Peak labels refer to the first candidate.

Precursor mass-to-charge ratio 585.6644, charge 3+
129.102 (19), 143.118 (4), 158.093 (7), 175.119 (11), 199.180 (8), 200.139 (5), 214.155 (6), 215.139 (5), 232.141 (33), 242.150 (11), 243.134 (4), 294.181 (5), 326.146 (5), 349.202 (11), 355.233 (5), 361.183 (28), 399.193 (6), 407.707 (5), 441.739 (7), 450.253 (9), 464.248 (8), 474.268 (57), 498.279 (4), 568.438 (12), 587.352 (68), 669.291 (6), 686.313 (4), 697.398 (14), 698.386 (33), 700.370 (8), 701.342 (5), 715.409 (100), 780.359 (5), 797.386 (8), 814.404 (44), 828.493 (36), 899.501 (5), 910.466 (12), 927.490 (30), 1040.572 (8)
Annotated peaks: 175.12: y1+ +R, 232.14: y2+ +G, 361.18: y3+ +E, 474.27: y4+ +L, 587.35: y5+ +L, 294.18: y5++, 715.41: y6+ +Q, 828.49: y7+ +L, 814.40: b8+, 407.71: b8++, 927.49: b9+ +L, 464.25: b9++, 1040.57: b10+ +L, 158.09: y1-NH3+, 697.40: y6-H2O+, 698.39: y6-NH3+, 349.20: y6-H2O++, 797.39: b8-NH3+, 399.19: b8-NH3++, 910.47: b9-NH3+, 214.16: int(LQ-CO), 215.14: int(LE-CO), 242.15: int(LQ), 243.13: int(LE), 355.23: int(LLQ)
What it could be:
* LK(cm)GNTGANLLQLLEGR | favoured, 65%
* something else | outside chance, 35%
Observed mass: 1753.971 Da

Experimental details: The protease here was trypsin. The peptide ions were fragmented by HCD; the mass spectrometer was Q Exactive HF.